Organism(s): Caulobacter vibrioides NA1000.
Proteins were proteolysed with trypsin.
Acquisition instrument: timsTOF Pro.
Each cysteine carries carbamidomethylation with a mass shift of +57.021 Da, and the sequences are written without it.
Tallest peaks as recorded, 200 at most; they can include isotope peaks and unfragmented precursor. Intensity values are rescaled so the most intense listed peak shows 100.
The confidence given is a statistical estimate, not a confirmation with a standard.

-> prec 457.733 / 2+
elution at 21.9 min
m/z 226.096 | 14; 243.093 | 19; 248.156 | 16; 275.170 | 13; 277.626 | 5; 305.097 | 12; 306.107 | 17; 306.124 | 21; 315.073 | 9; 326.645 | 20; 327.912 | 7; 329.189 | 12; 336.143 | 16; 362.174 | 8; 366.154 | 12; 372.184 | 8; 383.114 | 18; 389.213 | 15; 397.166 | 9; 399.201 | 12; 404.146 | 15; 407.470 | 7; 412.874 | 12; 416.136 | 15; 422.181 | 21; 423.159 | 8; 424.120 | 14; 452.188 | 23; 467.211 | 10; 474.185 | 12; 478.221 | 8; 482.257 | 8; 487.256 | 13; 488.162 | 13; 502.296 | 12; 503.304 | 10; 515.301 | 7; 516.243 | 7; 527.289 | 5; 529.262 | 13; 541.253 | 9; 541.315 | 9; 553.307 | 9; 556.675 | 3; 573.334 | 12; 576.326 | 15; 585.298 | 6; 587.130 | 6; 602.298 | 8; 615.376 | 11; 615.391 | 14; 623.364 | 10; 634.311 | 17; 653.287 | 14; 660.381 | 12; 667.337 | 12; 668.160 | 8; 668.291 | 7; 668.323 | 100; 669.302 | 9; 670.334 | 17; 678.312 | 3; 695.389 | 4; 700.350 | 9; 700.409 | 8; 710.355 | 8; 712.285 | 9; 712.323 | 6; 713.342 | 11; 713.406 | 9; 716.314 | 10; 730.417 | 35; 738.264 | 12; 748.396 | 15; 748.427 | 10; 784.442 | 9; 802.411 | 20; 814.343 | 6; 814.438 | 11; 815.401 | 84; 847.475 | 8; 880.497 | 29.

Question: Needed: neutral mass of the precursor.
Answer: 913.451 Da = 2 × (m/z − 1.00728).

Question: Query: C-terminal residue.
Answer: That is lysine (K).

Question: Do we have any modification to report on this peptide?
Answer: Reportable modification: yes; deamidation on N3.

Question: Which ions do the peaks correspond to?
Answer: 668.323 [y6] | 815.401 [y7] | 248.156 [y2] | 399.201 [y7-18^2] | 553.307 [y5] | 362.174 [b3] | 482.257 [y4]

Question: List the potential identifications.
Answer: VFN[Deamidated]AYATK
Match probability: 0.98
Other candidates: none

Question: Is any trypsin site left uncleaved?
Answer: Count: 0.

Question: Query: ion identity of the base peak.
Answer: The ion observed at m/z 668.323 is y6. It represents the last 6 residues (NAYATK), charge 1+.

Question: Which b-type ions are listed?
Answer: b3.

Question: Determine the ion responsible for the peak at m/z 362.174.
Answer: Identity of m/z 362.174: b3 - the first 3 residues (VFN), charge 1+.